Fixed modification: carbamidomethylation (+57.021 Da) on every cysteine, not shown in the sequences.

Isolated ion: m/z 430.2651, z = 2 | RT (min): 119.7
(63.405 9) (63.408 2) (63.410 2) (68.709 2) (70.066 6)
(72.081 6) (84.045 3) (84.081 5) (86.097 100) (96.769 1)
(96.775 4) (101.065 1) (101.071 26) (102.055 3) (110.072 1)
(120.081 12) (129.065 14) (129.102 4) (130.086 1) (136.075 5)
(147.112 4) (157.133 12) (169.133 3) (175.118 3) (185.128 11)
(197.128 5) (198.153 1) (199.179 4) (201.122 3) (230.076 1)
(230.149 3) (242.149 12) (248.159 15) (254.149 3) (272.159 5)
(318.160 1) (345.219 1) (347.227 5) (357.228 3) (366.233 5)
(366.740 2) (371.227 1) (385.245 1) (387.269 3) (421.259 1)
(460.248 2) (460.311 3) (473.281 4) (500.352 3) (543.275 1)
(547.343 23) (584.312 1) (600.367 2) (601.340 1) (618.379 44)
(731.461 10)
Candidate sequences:
1. GALASLVTK (very strong)
PTMs: none
Precursor mass error: -2.1 ppm
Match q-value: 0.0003
Annotation:
mz,ion
86.097,L/I immonium
618.379,y6
101.071,a2
547.343,y5
248.159,y2
129.065,b2
242.149,b3
157.133,internal AL-CO
185.128,internal AL
731.461,y7
72.081,V immonium
347.227,y3
272.159,internal LAS
366.233,y7++
84.081,K-NH3 immonium
147.112,y1
129.102,y1-H2O
460.311,y4
201.122,internal SL
357.228,y7-H2O++
254.149,internal LAS-H2O
230.149,y2-H2O
600.367,y6-H2O
371.227,internal ASLV
421.259,parent-H2O++
130.086,y1-NH3
385.245,internal LASL

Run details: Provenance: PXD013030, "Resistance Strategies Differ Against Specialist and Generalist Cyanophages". The sample: organism: Synechococcus; treatment: cyanophage infection. Proteins were proteolysed with trypsin. The instrument was Q Exactive, and the fragmentation method was HCD.